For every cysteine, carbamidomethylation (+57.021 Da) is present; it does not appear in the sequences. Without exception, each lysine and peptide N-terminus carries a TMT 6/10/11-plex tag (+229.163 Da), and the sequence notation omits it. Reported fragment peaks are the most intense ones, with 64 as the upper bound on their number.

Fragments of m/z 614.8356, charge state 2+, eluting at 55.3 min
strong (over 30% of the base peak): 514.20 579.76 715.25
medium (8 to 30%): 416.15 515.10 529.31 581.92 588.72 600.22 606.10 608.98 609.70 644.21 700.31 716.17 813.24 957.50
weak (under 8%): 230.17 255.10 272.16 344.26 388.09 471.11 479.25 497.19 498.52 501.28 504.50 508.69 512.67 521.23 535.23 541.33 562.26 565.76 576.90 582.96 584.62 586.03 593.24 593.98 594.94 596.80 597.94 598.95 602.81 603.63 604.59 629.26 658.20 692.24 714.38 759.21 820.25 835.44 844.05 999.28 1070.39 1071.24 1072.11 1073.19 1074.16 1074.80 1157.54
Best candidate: WIADNQPR
Confidence: 99%
Lower-ranked matches: none close
Mods: only the fixed ones
Elemental formula: C52[13C]4H86N15[15N]O15
Calculated mass: 1227.6563 Da
Bond coverage: 5 of 7
Protein match: Nonsense-mediated mRNA decay factor SMG7 (Smg7, Q5RJH6)
Position in protein: 464-471
Observed mass: 1227.657 Da
Order not fixed by the main ion series: N5-Q6, P7-R8
Identified fragments:
  255.10 y(2)-NH3
  272.16 y(2)
  388.09 a(1)
  416.15 b(1)
  497.19 y(4)-NH3
  501.28 a(2)
  514.20 y(4)
  515.10 y(4) 13C
  529.31 b(2)
  600.22 b(3)
  606.10 p-H2O 2+
  629.26 y(5)
  700.31 y(6)
  715.25 b(4)
  716.17 b(4) 13C
  813.24 y(7)
  957.50 b(6)

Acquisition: Organism: Mus musculus. Proteolysis was carried out with trypsin. Acquired with CID fragmentation. Fragment tolerance: 0.5 m/z.